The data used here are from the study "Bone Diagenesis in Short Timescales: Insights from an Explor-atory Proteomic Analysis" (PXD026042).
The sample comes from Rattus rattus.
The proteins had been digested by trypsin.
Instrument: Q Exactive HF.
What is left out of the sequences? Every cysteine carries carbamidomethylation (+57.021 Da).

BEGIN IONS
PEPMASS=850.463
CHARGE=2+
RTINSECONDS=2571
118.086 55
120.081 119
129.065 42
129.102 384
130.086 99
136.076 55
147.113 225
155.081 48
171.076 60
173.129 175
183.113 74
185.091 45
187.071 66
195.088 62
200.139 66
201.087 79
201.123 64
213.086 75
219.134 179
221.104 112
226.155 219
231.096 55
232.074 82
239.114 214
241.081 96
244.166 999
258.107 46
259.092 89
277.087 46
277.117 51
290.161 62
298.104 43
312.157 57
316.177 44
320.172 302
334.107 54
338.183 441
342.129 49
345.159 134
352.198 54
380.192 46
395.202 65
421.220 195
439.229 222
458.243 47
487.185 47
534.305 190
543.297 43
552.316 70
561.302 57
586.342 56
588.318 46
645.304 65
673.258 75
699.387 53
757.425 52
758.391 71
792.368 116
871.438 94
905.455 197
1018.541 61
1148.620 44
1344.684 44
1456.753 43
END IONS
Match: SIHTLFGDKLCAIPK 99%
PTMs: only the fixed ones; Chemical formula: C77H126N20O21S; Explained intensity: 65%; Bond coverage: 9 of 14; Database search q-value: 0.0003; Protein match: Albumin (Alb, P02770); Protein positions: 89-103; Observed mass: 1698.911 Da; Order not shown by the fragments: S1-I2, G7-D8, K9-L10, C11-I13
Peaks accounted for: immonium F (120.081) | y1-H2O+ (129.102) | y1-NH3+ (130.086) | y1+ (147.113) | a2+ (173.129) | b2-H2O+ (183.113) | b2+ (201.123) | internal HT-H2O (221.104) | y2-H2O+ (226.155) | internal CA (232.074) | internal HT (239.114) | y2+ (244.166) | b3-H2O+ (320.172) | b3+ (338.183) | internal LCA (345.159) | internal IHT (352.198) | b4-H2O+ (421.220) | b4+ (439.229) | internal LCAI (458.243) | b5-H2O+ (534.305) | b5+ (552.316) | y5+ (588.318) | b6+ (699.387) | b8+ (871.438) | y10+ (1148.620) | b13+ (1456.753)